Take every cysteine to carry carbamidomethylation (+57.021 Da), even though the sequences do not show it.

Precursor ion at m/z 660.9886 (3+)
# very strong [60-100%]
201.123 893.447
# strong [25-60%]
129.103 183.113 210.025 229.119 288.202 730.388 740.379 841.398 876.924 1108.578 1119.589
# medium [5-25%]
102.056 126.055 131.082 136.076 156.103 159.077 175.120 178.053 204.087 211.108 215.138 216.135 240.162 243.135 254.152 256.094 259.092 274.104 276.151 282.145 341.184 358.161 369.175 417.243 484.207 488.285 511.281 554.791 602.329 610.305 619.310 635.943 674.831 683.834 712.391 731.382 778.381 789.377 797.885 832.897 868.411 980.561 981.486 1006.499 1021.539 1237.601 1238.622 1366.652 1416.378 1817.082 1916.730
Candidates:
- EVASDLEESKYQNAELR (99%)
PTMs: none; Chemical formula: C83H133N23O33; Precursor mass error: +0.2 ppm; Matched intensity: 74%; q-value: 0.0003; Neutral mass: 1979.944 Da; Residues whose order the peaks leave open: E1-V2
Explained peaks:
* 175.12 = y1 +R
* 288.20 = y2 +L
* 417.24 = y3 +E
* 488.29 = y4 +A
* 602.33 = y5 +N
* 730.39 = y6 +Q
* 893.45 = y7 +Y
* 1021.54 = y8 +K
* 511.28 = y8^2
* 1108.58 = y9 +S
* 554.79 = y9^2
* 1237.60 = y10 +E
* 619.31 = y10^2
* 1366.65 = y11 +E
* 683.83 = y11^2
* 740.38 = y12^2 +L
* 797.89 = y13^2 +D
* 841.40 = y14^2 +S
* 876.92 = y15^2 +A
* 229.12 = b2 +EV
* 610.31 = y10-18^2
* 674.83 = y11-18^2
* 731.38 = y12-18^2
* 789.38 = y13-17^2
* 832.90 = y14-17^2
* 868.41 = y15-17^2
* 211.11 = b2-18
* 282.15 = b3-18
* 369.18 = b4-18
* 484.21 = b5-18
* 102.06 = a1
* 201.12 = a2
* 131.08 = int(AS-28)
* 159.08 = int(AS)
* 215.14 = int(LE-28)
* 216.14 = int(SK)
* 243.14 = int(LE)
* 256.09 = int(ASD-18)
* 259.09 = int(EE)
* 274.10 = int(ASD)
* 358.16 = int(DLE)
* 136.08 = Y immonium

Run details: Digested with trypsin. Acquisition: HCD on Q Exactive.